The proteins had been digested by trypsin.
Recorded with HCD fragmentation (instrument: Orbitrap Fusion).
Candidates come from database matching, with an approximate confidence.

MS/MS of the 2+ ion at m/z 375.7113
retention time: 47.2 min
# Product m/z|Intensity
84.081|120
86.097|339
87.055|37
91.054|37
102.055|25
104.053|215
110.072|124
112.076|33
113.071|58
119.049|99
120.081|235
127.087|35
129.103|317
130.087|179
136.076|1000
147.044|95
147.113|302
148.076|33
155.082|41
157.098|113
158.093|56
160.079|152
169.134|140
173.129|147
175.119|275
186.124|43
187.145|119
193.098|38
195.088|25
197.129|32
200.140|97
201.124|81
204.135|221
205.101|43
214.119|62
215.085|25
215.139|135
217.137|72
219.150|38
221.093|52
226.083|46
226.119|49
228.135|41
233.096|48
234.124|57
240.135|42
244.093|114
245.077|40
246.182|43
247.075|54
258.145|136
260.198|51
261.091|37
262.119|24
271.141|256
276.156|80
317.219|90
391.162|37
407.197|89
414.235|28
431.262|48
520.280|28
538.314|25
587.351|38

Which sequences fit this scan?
{"YGVNIGK": 0.99}

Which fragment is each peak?
  84.08 imm K-NH3
  86.10 imm L/I
  87.06 imm N
  129.10 y1-H2O+
  130.09 y1-NH3+
  136.08 imm Y
  147.11 y1+
  186.12 y2-H2O+
  193.10 a2+
  204.14 y2+
  221.09 b2+
  271.14 int. GVN
  317.22 y3+
  414.24 y4-NH3+
  431.26 y4+
  587.35 y6+

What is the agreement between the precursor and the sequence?
The m/z should be 375.7109 in theory, so the error is +1.1 ppm.

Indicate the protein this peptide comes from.
UPF0597 protein FN1147 (FN1147, Q8REF9), residues 217 to 223 (not unique: other genes encoding it, 1).

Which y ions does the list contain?
y1, y2, y3, y4 and y6.

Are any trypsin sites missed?
There are none.